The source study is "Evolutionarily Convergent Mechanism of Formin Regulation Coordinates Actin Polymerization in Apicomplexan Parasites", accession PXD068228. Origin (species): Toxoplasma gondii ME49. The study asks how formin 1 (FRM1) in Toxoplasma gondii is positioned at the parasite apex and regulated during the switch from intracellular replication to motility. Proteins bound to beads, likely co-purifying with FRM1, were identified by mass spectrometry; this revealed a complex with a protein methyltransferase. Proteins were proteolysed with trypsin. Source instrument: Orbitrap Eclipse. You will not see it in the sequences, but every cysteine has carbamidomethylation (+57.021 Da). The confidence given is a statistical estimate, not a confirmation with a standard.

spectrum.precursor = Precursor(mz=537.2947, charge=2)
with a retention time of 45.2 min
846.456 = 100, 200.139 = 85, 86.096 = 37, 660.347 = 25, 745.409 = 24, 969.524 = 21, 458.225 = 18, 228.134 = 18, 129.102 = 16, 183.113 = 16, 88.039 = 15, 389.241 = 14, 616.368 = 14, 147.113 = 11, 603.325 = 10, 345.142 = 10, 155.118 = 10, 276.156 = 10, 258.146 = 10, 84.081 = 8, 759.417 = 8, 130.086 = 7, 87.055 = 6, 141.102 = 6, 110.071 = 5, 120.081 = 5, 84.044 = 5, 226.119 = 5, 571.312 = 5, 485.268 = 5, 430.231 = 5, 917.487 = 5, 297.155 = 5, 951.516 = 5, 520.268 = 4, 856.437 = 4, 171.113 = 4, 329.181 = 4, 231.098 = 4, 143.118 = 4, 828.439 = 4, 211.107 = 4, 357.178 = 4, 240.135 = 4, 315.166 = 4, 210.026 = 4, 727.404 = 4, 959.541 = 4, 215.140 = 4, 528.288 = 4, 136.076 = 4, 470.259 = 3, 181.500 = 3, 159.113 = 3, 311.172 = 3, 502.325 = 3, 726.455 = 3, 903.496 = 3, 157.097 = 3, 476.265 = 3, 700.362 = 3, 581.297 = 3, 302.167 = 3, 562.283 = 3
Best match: NLTENLIEK [secure, 99%]
Mods: none
Chemical formula: C46H80N12O17
Theoretical neutral mass: 1072.5764 Da
Precursor error: -1.5 ppm
Backbone bonds with an ion: 8 of 8
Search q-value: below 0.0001
Source protein: non-specific serine/threonine protein kinase (TGME49_313180, S8GC60)
Peaks accounted for: 84.04 immonium E-H2O; 84.08 immonium K-NH3; 86.10 immonium L/I; 87.06 a1; 129.10 y1-H2O; 130.09 y1-NH3; 147.11 y1; 200.14 a2; 211.11 b2-NH3; 215.14 int LT; 228.13 b2; 231.10 int TE; 258.15 y2-H2O; 276.16 y2; 311.17 b3-H2O; 329.18 b3; 345.14 int TEN; 357.18 int ENL; 389.24 y3; 430.23 a4; 458.23 b4; 470.26 int ENLI; 502.33 y4; 528.29 parent-H2O^2; 616.37 y5; 727.40 y6-H2O; 745.41 y6; 828.44 y7-H2O; 846.46 y7; 959.54 y8